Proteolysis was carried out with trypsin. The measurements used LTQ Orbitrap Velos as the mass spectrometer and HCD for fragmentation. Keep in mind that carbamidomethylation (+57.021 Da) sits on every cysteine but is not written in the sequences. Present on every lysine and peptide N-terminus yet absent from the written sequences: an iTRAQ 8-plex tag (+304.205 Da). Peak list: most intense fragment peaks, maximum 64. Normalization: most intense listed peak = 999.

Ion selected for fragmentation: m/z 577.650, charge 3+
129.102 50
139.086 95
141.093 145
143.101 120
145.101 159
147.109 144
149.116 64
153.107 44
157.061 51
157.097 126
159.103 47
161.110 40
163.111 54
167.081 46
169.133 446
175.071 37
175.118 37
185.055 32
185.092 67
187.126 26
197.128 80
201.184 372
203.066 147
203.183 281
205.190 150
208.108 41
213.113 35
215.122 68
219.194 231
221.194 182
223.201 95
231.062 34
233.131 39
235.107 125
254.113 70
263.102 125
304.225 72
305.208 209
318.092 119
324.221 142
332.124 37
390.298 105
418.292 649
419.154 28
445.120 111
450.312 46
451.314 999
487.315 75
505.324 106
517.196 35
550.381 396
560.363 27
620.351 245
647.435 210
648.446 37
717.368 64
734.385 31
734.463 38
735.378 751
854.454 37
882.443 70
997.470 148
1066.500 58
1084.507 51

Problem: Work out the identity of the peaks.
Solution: 157.097 is SP-CO internal; 167.081 is SP-H2O internal; 169.133 is PV-CO internal; 175.071 is SD-CO internal; 185.055 is SD-H2O internal; 185.092 is SP internal; 197.128 is PV internal; 203.066 is SD internal; 231.062 is DD internal; 235.107 is DF-CO internal; 263.102 is DF internal; 305.208 is intact tag; 318.092 is SDD internal; 324.221 is y3++; 390.298 is a1; 418.292 is b1; 451.314 is y1; 487.315 is b2-H2O; 505.324 is b2; 550.381 is y2; 620.351 is b3; 647.435 is y3; 648.446 is y3 M+1; 717.368 is b4-H2O; 734.463 is y4; 735.378 is b4; 854.454 is a5; 882.443 is b5; 997.470 is b6; 1066.500 is b7-H2O; 1084.507 is b7

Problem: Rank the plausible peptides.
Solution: LSDDFDSPVK
P(correct): 0.99
Alternative assignments: none

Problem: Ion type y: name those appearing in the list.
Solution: y1, y2, y3 and y4.

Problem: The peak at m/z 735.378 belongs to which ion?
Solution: The peak at m/z 735.378 belongs to b4, i.e. the first 4 residues (LSDD), charge 1+.

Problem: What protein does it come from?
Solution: Remodeling and spacing factor 1 (Rsf1, D3ZGQ8, Rattus norvegicus), residues 395 to 404 (other genes whose proteins hold it: 1).